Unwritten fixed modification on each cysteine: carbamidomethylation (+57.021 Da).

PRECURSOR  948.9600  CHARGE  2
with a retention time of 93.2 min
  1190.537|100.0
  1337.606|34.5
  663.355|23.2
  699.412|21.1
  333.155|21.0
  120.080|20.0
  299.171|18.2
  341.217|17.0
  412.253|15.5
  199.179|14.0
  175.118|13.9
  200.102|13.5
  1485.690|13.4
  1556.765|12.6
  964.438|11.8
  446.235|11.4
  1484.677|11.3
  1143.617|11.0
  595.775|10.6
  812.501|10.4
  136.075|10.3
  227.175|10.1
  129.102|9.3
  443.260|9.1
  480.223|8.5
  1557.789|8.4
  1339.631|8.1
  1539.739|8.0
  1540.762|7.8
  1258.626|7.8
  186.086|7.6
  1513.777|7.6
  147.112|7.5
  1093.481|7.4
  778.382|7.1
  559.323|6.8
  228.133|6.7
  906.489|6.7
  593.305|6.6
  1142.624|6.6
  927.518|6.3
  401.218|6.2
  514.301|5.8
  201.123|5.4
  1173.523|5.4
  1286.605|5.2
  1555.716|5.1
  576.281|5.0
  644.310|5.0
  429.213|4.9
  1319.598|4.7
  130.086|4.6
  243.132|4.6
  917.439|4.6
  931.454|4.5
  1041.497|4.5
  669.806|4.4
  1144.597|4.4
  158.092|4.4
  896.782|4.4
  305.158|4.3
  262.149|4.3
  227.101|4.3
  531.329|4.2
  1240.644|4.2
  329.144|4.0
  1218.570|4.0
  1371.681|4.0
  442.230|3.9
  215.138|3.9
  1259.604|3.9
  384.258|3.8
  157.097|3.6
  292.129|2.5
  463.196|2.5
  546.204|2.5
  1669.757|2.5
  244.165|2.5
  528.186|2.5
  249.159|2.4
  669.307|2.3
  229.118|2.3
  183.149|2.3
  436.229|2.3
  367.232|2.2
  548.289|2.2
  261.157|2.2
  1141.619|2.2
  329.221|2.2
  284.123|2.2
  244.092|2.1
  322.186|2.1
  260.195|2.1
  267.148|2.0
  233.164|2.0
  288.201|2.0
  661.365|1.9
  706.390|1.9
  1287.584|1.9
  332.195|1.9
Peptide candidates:
1. IINAFFPEGEDQVNFR picked at isotope +1, probability 0.90
PTMs: none
Chemical formula: C87H126N22O26
Theoretical neutral mass: 1894.9214 Da
Share of listed intensity explained: 58%
Bond coverage: 12 of 15
Source protein: Calcineurin B homologous protein 1 (CHP1, Q99653)
Location: 66-81
Species: Homo sapiens
Order taken from the database: G9-E10, Q12-V13
Ions assigned: 175.12 = y1 | 322.19 = y2 | 436.23 = y3 | 663.36 = y5 | 778.38 = y6 | 964.44 = y8 | 1093.48 = y9 | 1190.54 = y10 | 595.78 = y10++ | 1337.61 = y11 | 669.31 = y11++ | 1484.68 = y12 | 1555.72 = y13 | 1669.76 = y14 | 227.18 = b2 | 341.22 = b3 | 412.25 = b4 | 559.32 = b5 | 706.39 = b6 | 158.09 = y1-NH3 | 305.16 = y2-NH3 | 1173.52 = y10-NH3 | 1319.60 = y11-H2O | 199.18 = a2 | 384.26 = a4 | 531.33 = a5 | 186.09 = internal-NA | 227.10 = internal-PE | 228.13 = internal-IN | 244.09 = internal-DQ | 284.12 = internal-PEG | 299.17 = internal-INA | 333.16 = internal-NAF | 446.24 = internal-INAF | 480.22 = internal-NAFF | 120.08 = Imm-F | 669.81 = y11++ 13C | 1485.69 = y12 13C

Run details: Organism(s): Homo sapiens. Digestion: trypsin. Method used for fragmentation: HCD.